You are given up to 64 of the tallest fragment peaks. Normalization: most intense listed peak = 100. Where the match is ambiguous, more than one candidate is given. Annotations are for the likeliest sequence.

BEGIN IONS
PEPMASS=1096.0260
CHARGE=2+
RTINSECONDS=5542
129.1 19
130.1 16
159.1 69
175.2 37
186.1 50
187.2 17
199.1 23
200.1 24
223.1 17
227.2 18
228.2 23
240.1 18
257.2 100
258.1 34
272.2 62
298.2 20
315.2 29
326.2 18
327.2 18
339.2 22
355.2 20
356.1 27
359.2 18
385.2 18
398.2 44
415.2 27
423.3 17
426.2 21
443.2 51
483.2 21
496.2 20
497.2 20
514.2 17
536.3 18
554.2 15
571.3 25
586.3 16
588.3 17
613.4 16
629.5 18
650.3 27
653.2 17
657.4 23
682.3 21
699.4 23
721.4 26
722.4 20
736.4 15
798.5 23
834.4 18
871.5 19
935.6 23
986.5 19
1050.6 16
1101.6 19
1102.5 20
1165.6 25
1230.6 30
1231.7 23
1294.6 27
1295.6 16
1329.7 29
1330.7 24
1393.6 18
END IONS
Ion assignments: {"y1": 175.2, "y3": 423.3, "y4": 536.3, "y5": 650.3, "y6": 721.4, "y7": 834.4, "y8": 935.6, "y9": 1050.6, "y10": 1165.6, "y11": 1294.6, "y12": 1393.6, "b2": 186.1, "b3": 257.2, "b4": 443.2, "b5": 571.3, "b6": 699.4, "b7": 798.5, "b3-NH3": 240.1, "b4-NH3": 426.2, "b5-NH3": 554.2, "b6-NH3": 682.3, "a4": 415.2, "imm(W)": 159.1, "y11 13C": 1295.6}
Sequences that fit: {"ANAWQQVVEDDTLANIM[Oxidation]TR": "99%"}
Theoretical neutral mass: 2190.0375 Da; Mass error: -0.0 ppm; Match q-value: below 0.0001; Source protein: Aminopeptidase N (MSMEI_4573, I7FI17); Species: Mycolicibacterium smegmatis; Order not fixed by the main ion series: A1-N2, M17-T18

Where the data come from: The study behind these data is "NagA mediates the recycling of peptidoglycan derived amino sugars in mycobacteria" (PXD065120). The sample analysed here came from Mycolicibacterium smegmatis. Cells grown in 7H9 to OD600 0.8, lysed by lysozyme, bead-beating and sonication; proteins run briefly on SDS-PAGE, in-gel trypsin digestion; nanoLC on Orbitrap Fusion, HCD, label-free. Proteins were cut into peptides with trypsin. Run on Orbitrap Fusion. Fragments were measured at unit resolution, so match them within 0.5 m/z.